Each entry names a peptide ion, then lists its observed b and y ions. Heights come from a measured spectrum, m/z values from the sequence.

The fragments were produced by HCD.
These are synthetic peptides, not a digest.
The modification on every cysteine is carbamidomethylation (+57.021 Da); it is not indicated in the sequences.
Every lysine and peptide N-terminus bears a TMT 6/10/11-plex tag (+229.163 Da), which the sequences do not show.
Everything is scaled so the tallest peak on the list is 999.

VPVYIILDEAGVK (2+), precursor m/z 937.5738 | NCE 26
329.2386  999 <b1> | 376.2757  170 <y1> | 426.2914  10 <b2> | 475.3441  30 <y2> | 525.3598  70 <b3>
532.3656  110 <y3> | 603.4027  100 <y4> | 688.4232  80 <b4> | 732.4453  170 <y5> | 773.4581  120 <y12(2+)>
801.5072  100 <b5> | 847.4723  110 <y6> | 914.5912  80 <b6> | 960.5563  130 <y7> | 1027.6753  50 <b7>
1073.6404  130 <y8> | 1142.7023  110 <b8> | 1186.7245  60 <y9> | 1271.7449  50 <b9> | 1342.7820  40 <b10>
1349.7878  60 <y10> | 1399.8035  20 <b11> | 1448.8562  10 <y11> | 1498.8718  50 <b12> | 1545.9089  719 <y12>

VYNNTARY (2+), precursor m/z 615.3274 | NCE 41
182.0812  300 <y1> | 329.2386  759 <b1> | 338.1823  140 <y2> | 409.2194  110 <y3> | 492.3019  450 <b2>
510.2671  60 <y4> | 524.7905  100 <b7(2+)> | 606.3448  999 <b3> | 624.3100  140 <y5> | 720.3878  969 <b4>
738.3529  549 <y6> | 821.4355  330 <b5> | 892.4726  370 <b6> | 901.4163  539 <y7>

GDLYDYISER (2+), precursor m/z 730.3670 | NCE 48
175.1190  819 <y1> | 287.1917  110 <b1> | 304.1616  100 <y2> | 391.1936  120 <y3> | 402.2186  999 <b2>
504.2776  60 <y4> | 515.3027  430 <b3> | 667.3409  380 <y5> | 678.3660  160 <b4> | 782.3679  20 <y6>
793.3929  889 <b5> | 945.4312  10 <y7> | 956.4563  50 <b6> | 1058.5153  50 <y8>

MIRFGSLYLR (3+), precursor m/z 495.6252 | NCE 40
175.1190  999 <y1> | 288.2030  110 <y2> | 315.7016  160 <b3(2+)> | 361.2107  360 <b1> | 451.2664  260 <y3>
461.2625  200 <b6(2+)> | 474.2948  240 <b2> | 517.8046  300 <b7(2+)> | 562.8324  100 <y9(2+)> | 564.3504  110 <y4>
599.3362  240 <b8(2+)> | 651.3824  150 <y5> | 708.4039  280 <y6> | 834.4857  30 <b5> | 855.4723  210 <y7>
1034.6018  30 <b7>